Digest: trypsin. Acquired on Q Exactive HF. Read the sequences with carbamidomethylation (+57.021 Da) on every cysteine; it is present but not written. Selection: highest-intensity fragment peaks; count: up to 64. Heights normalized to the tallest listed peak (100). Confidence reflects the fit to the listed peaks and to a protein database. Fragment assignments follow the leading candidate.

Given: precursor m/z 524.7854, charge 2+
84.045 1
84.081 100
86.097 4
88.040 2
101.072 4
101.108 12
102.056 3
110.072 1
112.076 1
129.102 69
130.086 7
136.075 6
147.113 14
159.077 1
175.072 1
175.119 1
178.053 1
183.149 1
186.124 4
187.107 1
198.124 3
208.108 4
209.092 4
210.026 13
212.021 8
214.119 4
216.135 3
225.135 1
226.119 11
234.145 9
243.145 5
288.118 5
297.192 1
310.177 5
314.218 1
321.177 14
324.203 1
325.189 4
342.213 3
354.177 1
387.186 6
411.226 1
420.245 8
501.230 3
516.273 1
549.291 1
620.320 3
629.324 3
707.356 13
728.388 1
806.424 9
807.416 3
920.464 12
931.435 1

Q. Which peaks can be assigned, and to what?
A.
y1 147.113
y2 234.145
y3 321.177
y4 420.245
y5 549.291
y6 620.320
y7 707.356
y8 806.424
y9 920.464
b2 243.145
b3 342.213
b6 629.324
b7 728.388
y1-H2O 129.102
y1-NH3 130.086
y2-H2O 216.135
b2-H2O 225.135
b2-NH3 226.119
b3-H2O 324.203
b3-NH3 325.189
a1 101.108
a3 314.218
p-NH3++ 516.273
internal SAE 288.118
internal VSAE 387.186
Imm-E-H2O 84.045
Imm-K-NH3 84.081
Imm-E 102.056

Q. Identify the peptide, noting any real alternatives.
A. KNVSAEVSSK [99%]

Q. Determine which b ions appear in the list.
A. b2, b3, b6 and b7.

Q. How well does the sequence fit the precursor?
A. Expected m/z 524.7853; deviation +0.2 ppm.

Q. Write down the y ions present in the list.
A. y1, y2, y3, y4, y5, y6, y7, y8 and y9.